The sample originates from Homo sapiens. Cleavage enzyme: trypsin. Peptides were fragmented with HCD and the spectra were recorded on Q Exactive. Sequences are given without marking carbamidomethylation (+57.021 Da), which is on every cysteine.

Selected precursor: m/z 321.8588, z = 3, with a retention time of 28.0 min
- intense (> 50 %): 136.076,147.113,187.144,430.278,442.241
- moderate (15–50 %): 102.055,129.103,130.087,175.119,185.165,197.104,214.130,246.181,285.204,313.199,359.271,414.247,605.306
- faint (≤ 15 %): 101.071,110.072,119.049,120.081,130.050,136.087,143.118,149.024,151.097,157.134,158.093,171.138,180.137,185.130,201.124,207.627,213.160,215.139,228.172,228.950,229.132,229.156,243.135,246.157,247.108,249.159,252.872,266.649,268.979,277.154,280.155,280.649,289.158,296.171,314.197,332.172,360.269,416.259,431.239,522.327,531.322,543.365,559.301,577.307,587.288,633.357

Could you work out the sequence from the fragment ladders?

For precursor m/z 321.8588 and charge 3+: neutral mass 962.555 Da.

y series, reading in from the C-terminus, initial value water plus a proton (19.018):
y1 147.113: +128.095 = K
y2 246.181: +99.068 = V
y4 522.327: +276.146 = a gap, perhaps L/I + Y
Delta (MH+ - last y): 441.23 = a gap (residues unknown)

The b ions, taken from the N-terminus, build up from a proton (1.007):
b2 214.130: +213.123 = a gap, perhaps G + R, or N + V
b3 313.199: +99.069 = V
b4 442.241: +129.042 = E
b5 605.306: +163.065 = Y
From the last b ion up to MH+ less water: 340.25 = a gap (residues unknown)

b 605.306 plus y 246.181 differs from the neutral mass plus two protons by 113.08 = L/I

Together the steps give (213.123 Da)VEYLVK, with each open stretch written as its mass. I and L are not distinguished.

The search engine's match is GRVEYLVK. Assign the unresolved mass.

213.123: GR, 213.123 by calculation
Peptide mass: 962.555 Da (calculated).

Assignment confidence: 0.99
Annotation: 102.055 imm(E) | 129.103 y1-H2O | 130.087 y1-NH3 | 136.076 imm(Y) | 147.113 y1 | 180.137 y3(2+) | 185.165 LV-CO internal | 197.104 b2-NH3 | 213.160 LV internal | 214.130 b2 | 228.172 y2-H2O | 229.156 y2-NH3 | 246.181 y2 | 249.159 YL-CO internal | 277.154 YL internal | 285.204 a3 | 296.171 b3-NH3 | 313.199 b3 | 414.247 a4 | 442.241 b4 | 522.327 y4 | 577.307 a5 | 605.306 b5 | 633.357 y5-H2O